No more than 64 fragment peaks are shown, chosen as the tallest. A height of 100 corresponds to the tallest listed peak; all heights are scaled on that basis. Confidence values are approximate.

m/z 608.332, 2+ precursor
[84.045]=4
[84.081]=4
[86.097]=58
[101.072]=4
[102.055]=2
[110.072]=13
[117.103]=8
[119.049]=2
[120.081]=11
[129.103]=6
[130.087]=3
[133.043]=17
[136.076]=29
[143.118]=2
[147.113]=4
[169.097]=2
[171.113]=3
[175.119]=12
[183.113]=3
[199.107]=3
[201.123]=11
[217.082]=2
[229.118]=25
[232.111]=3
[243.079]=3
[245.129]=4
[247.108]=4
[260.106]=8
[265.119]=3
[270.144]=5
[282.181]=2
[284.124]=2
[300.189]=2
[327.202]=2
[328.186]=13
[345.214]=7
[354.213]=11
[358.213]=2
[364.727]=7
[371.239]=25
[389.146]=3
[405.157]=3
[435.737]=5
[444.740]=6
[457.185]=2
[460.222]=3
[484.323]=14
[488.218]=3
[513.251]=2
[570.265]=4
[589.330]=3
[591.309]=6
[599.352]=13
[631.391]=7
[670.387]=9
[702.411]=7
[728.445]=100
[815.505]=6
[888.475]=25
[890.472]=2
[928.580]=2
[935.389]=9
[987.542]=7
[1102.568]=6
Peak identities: imm. L/I = 86.097, imm. F = 120.081, imm. C(cam) = 133.043, y1 = 175.119, a2 = 201.123, b2 = 229.118, VC(cam)-CO internal = 232.111, PF internal = 245.129, VC(cam) internal = 260.106, a3 = 300.189, b3 = 328.186, y3-NH3 = 354.213, PFI internal = 358.213, y6++ = 364.727, y3 = 371.239, C(cam)PF internal = 405.157, y7++ = 444.740, a4 = 460.222, y4 = 484.323, b4 = 488.218, y5 = 631.391, y6 = 728.445, y7 = 888.475, y8 = 987.542, y9 = 1102.568
Candidates, best first:
* LDVC(cam)PFIPVR, probability 0.99
Elemental formula: C56H90N14O14S | Monoisotopic mass: 1214.6482 Da | Explained intensity: 67% | Bond coverage: 8 of 9 | Source protein: Formimidoyltransferase-cyclodeaminase (FTCD, O95954) | Location: 88-97 | Observed mass: 1214.649 Da

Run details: The sample was obtained from Homo sapiens. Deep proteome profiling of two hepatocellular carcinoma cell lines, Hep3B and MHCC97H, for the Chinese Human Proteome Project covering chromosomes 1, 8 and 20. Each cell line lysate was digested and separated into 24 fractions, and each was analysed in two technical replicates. Precursors were fragmented using HCD.